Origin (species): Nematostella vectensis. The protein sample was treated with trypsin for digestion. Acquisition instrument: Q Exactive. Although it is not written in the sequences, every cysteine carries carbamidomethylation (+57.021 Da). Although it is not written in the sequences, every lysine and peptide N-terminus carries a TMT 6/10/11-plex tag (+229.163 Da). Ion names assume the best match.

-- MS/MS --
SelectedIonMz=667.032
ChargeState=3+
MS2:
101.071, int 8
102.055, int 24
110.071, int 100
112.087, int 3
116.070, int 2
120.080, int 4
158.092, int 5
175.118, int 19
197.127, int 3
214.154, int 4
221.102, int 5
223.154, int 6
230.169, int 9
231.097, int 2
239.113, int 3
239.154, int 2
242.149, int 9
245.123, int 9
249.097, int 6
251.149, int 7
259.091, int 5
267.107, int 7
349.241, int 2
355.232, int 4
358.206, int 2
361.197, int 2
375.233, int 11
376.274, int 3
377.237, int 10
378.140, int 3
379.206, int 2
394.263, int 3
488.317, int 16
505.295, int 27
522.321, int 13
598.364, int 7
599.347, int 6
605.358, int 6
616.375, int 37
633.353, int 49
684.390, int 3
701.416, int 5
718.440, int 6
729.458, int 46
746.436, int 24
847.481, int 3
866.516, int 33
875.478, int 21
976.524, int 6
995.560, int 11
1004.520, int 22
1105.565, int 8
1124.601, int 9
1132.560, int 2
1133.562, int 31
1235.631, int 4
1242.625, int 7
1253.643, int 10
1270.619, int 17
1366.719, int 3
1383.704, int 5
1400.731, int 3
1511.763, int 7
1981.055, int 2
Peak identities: 175.118 is y1 +R, 375.233 is y3 +IS, 488.317 is y4 +I, 616.375 is y5 +Q, 729.458 is y6 +L, 866.516 is y7 +H, 995.560 is y8 +E, 1124.601 is y9 +E, 1253.643 is y10 +E, 1366.719 is y11 +I, 377.237 is b1 +F, 505.295 is b2 +Q, 633.353 is b3 +Q, 746.436 is b4 +I, 875.478 is b5 +E, 1004.520 is b6 +E, 1133.562 is b7 +E, 1270.619 is b8 +H, 1383.704 is b9 +L, 1511.763 is b10 +Q, 158.092 is y1-NH3, 245.123 is y2-NH3, 358.206 is y3-NH3, 598.364 is y5-H2O, 599.347 is y5-NH3, 1235.631 is y10-H2O, 349.241 is a1, 605.358 is a3, 718.440 is a4, 847.481 is a5, 976.524 is a6, 1105.565 is a7, 1242.625 is a8, 214.154 is QI-CO internal, 223.154 is HL-CO internal, 231.097 is EE-CO internal, 239.113 is EH-CO internal, 242.149 is QI internal, 249.097 is EH-H2O internal, 251.149 is HL internal, 259.091 is EE internal, 267.107 is EH internal, 355.232 is LQI internal, 379.206 is HLQ internal, 101.071 is immonium Q, 102.055 is immonium E, 110.071 is immonium H, 112.087 is immonium R-NH3, 120.080 is immonium F, 230.169 is tag ion
Best candidate: FQQIEEEHLQIISR
Probability correct: 0.99
Also possible: none in contention
Modified residues: only the fixed ones | Matched intensity: 93% | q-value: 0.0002 | Protein match: F-BAR domain-containing protein (NEMVEDRAFT_v1g12640, A7SJ57) | Location: 191-204 | Organism: Nematostella vectensis | Residues whose order the peaks leave open: I12-S13